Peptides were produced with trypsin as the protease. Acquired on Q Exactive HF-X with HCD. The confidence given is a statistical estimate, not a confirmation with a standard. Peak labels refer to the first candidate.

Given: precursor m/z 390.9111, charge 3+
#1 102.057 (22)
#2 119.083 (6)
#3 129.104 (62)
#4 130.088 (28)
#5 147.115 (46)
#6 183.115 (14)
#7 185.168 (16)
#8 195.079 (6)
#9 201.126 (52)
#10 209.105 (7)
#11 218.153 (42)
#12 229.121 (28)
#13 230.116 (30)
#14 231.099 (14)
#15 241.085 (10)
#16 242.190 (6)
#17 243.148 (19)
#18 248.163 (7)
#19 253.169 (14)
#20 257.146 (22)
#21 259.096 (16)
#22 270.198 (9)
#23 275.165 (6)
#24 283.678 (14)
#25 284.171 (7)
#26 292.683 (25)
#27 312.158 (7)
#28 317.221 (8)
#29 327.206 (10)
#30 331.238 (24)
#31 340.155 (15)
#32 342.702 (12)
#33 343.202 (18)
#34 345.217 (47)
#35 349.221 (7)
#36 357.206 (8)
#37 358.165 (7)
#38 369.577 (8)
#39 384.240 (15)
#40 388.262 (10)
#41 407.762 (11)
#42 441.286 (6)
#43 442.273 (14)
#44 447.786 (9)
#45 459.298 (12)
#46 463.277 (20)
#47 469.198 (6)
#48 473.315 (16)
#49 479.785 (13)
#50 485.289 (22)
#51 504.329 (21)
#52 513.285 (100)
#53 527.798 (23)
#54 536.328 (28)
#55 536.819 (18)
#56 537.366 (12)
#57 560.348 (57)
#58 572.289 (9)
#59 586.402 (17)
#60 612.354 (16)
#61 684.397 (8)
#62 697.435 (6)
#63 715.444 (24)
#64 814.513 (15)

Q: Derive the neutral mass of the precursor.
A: 1169.711 Da, found by subtracting 1.00728 from the m/z and multiplying the difference by 3.

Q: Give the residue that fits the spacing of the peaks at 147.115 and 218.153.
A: The spacing comes out at 71.038. That corresponds to alanine (A), residue mass 71.037.

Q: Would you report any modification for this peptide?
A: Yes: oxidation on M6.

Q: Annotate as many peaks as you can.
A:
- 147.12: y1 +K
- 218.15: y2 +A
- 317.22: y3 +V
- 388.26: y4 +A
- 479.79: y9 2+
- 536.33: y10 2+ +L
- 684.40: b6
- 342.70: b6 2+
- 129.10: y1-H2O
- 130.09: y1-NH3
- 201.13: y2-NH3
- 447.79: y9-CH4SO 2+
- 504.33: y10-CH4SO 2+
- 185.17: a2
- 369.58: parent-CH4SO 3+

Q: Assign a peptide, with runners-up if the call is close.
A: VLRPAM[Oxidation]VAVAK - 99%
Probably co-isolated: VEEVELKPTK (3+), giving b2 229.12, y2 248.16, y3 345.22, b3 358.17, y4 473.32, y5 586.40, y6 715.44, y7 814.51